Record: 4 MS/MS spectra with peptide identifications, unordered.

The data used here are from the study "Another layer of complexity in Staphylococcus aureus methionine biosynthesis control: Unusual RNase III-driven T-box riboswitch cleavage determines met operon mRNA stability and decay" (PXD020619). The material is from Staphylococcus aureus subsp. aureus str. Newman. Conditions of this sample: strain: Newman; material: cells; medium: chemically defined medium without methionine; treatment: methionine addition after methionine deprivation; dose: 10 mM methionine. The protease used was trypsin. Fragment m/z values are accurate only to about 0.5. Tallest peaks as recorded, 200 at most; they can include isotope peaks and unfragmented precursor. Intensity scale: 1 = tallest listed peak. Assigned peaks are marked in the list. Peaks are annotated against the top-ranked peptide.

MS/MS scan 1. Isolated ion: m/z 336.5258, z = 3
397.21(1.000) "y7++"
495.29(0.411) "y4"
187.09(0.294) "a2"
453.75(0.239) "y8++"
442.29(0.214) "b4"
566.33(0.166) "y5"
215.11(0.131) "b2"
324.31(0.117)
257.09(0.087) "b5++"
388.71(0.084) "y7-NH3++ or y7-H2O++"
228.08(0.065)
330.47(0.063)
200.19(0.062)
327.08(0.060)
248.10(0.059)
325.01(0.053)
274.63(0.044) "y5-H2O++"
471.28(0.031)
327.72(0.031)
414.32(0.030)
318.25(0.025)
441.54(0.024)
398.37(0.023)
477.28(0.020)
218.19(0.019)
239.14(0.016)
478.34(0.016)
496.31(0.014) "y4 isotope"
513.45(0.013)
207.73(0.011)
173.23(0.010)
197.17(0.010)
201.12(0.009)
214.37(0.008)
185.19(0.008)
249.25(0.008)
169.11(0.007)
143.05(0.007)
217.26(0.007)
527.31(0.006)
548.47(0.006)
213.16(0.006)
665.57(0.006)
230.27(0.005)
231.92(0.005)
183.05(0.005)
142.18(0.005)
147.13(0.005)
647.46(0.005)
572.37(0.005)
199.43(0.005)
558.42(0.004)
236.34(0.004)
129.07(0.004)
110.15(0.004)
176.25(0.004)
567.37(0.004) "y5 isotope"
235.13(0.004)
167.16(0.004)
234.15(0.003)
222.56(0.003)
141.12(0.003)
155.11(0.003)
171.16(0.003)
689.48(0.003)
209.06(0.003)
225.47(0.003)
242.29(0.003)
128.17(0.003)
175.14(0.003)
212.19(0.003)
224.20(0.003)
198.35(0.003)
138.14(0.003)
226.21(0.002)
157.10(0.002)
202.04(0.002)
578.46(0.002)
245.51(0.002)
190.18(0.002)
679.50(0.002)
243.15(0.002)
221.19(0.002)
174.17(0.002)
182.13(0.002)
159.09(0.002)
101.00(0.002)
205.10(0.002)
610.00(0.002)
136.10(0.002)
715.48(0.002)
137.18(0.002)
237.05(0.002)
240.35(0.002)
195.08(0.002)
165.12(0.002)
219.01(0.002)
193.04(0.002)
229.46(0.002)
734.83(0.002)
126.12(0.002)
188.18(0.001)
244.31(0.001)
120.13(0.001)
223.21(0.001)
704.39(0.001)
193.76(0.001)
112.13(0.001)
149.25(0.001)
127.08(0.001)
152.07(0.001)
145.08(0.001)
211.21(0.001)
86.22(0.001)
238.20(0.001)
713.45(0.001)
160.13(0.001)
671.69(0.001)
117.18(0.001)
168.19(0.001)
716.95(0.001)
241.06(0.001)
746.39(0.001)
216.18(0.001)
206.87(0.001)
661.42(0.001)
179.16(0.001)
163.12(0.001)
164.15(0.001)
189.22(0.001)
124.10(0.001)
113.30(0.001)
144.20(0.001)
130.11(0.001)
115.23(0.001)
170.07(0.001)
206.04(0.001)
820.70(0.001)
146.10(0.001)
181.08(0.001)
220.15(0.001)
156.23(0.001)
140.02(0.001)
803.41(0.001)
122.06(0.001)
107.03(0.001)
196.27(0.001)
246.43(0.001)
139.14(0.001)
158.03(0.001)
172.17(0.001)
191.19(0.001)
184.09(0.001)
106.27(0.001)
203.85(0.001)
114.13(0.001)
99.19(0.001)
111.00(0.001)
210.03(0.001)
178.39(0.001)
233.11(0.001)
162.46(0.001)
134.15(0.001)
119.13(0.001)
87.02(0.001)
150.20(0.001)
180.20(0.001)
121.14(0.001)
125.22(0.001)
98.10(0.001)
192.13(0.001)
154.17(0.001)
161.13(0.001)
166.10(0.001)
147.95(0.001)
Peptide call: TLNIAPNHK
Certainty: almost certain
Close rivals: -
Share of listed intensity explained: 72%
Cleavages seen: 4 of 8
Protein match: Putative lipid kinase NWMN_0695 (NWMN_0695, A6QF35)
Organism: Staphylococcus aureus
Neutral mass: 1006.556 Da

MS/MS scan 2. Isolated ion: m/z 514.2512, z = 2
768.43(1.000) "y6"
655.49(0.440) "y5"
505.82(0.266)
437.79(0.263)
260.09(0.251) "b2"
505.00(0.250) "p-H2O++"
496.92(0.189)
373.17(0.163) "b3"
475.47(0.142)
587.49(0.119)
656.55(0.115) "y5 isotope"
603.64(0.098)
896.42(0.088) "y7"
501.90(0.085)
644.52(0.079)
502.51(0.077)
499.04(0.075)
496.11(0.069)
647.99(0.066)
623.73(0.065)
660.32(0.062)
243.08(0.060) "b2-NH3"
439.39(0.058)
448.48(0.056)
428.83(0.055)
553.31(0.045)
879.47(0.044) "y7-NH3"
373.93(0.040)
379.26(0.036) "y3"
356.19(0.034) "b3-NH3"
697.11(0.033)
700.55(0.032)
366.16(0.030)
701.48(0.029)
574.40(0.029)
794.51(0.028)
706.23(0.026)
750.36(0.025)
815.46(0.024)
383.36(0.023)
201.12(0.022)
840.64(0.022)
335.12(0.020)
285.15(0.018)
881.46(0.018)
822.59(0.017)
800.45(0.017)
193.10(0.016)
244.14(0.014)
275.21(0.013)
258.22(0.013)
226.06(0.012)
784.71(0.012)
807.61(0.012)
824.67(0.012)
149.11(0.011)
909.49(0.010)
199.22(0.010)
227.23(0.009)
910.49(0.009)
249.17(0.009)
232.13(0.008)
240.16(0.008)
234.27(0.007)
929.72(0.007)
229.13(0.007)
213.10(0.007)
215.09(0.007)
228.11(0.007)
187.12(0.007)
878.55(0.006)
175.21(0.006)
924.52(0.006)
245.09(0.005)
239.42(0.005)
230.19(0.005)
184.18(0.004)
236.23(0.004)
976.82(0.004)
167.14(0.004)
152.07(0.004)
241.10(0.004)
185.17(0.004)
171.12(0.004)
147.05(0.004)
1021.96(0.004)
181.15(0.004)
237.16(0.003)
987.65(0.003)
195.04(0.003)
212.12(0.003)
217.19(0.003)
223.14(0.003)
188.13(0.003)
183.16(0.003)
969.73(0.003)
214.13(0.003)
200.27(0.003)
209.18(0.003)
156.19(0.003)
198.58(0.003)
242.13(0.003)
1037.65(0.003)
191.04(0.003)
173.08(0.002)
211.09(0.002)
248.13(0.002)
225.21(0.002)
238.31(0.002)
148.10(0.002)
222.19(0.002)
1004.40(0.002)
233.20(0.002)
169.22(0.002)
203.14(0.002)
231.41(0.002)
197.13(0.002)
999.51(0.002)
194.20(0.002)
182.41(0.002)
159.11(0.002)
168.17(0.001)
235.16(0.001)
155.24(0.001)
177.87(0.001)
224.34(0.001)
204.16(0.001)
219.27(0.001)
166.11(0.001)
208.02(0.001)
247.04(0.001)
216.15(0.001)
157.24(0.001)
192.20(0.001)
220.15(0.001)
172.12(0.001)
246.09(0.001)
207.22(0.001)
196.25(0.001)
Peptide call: MQLFETMK
Certainty: almost certain
Close rivals: -
Share of listed intensity explained: 48%
Cleavages seen: 4 of 7
Protein match: 4-amino-4-deoxychorismate lyase (pabC, A0A0H3KBG6)
Organism: Staphylococcus aureus
Neutral mass: 1026.488 Da

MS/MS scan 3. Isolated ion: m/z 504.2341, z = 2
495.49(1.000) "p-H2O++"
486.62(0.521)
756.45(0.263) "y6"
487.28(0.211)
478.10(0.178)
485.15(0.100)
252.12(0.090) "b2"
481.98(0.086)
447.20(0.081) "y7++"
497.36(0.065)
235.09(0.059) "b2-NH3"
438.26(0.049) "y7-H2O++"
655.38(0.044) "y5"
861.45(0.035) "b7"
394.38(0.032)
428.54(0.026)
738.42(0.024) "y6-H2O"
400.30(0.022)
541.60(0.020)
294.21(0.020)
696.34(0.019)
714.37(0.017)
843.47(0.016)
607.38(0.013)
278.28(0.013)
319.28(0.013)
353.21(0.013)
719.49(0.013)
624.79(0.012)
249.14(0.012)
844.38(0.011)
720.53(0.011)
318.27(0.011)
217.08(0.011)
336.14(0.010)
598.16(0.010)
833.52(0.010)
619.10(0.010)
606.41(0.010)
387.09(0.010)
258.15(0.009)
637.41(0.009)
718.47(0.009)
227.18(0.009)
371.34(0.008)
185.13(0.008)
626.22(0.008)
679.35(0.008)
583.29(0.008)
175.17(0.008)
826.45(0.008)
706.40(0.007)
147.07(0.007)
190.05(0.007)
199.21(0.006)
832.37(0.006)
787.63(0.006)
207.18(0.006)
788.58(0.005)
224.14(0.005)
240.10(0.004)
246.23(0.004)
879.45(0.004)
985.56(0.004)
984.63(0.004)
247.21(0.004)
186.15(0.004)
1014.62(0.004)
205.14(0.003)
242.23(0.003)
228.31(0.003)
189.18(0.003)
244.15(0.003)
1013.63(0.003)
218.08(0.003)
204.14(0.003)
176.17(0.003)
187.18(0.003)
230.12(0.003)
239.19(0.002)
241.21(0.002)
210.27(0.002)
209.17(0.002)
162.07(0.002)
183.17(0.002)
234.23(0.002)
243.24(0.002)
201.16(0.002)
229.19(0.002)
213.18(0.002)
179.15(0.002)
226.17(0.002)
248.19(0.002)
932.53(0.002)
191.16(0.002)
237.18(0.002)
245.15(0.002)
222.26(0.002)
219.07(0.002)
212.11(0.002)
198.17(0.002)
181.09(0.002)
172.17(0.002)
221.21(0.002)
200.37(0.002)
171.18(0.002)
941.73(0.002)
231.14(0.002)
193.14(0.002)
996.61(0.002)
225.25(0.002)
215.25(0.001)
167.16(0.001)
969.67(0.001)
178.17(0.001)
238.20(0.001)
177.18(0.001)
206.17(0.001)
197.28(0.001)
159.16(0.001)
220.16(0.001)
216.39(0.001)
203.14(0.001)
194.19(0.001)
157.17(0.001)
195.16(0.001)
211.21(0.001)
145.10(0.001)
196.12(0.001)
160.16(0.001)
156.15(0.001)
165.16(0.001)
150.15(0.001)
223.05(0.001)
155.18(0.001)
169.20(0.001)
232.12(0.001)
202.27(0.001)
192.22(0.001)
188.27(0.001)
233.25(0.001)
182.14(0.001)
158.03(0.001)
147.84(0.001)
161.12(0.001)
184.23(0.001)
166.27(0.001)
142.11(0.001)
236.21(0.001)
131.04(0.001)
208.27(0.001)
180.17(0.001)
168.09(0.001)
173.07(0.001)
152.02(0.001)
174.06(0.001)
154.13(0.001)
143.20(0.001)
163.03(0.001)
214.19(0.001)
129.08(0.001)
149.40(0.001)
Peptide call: NHTETMFK
Certainty: almost certain
Close rivals: -
Share of listed intensity explained: 47%
Cleavages seen: 4 of 7
Protein match: 3-phosphoshikimate 1-carboxyvinyltransferase (aroA, A6QH15)
Organism: Staphylococcus aureus
Neutral mass: 1006.454 Da

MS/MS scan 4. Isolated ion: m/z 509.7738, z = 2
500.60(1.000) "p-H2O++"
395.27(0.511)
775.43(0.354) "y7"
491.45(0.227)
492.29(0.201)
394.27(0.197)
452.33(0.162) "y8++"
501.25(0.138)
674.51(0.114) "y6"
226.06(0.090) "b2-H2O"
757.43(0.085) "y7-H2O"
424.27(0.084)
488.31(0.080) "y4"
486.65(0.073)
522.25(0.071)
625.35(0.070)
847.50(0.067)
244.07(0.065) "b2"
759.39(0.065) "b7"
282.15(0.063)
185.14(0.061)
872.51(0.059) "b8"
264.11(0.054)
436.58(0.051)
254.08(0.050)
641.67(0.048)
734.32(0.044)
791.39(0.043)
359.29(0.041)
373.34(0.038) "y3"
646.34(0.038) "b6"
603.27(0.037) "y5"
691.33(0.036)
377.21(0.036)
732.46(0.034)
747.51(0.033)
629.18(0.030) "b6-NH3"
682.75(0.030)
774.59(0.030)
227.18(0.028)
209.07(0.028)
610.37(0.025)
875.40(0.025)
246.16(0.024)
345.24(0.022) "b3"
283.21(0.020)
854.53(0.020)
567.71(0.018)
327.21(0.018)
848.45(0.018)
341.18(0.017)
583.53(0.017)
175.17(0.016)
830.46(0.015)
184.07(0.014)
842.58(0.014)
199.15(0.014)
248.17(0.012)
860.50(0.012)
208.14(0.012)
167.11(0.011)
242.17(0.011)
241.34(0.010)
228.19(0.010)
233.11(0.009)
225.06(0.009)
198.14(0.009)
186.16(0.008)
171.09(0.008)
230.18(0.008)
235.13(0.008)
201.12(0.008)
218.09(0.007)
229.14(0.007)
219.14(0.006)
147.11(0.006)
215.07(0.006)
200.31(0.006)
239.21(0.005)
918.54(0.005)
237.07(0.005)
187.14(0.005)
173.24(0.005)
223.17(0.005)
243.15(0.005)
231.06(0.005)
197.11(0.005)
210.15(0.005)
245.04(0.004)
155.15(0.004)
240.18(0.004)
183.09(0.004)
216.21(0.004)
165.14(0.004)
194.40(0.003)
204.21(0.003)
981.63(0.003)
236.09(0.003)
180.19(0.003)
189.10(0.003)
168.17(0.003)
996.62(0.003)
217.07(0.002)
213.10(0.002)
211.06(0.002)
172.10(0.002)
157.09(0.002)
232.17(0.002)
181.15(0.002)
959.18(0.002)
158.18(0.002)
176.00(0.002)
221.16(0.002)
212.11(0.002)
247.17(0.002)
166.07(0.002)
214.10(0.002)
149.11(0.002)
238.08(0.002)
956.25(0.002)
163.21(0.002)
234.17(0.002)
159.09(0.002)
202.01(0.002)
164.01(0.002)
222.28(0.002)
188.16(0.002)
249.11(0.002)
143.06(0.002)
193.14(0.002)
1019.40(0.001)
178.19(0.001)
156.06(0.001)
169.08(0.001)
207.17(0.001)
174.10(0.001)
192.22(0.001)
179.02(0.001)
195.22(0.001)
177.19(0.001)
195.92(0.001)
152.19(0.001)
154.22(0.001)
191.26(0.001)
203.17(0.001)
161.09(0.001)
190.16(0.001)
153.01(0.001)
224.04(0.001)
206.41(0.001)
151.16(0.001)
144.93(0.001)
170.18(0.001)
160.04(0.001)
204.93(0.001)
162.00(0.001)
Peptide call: DKTADDIIK
Certainty: almost certain
Close rivals: -
Share of listed intensity explained: 43%
Cleavages seen: 8 of 8
Neutral mass: 1017.533 Da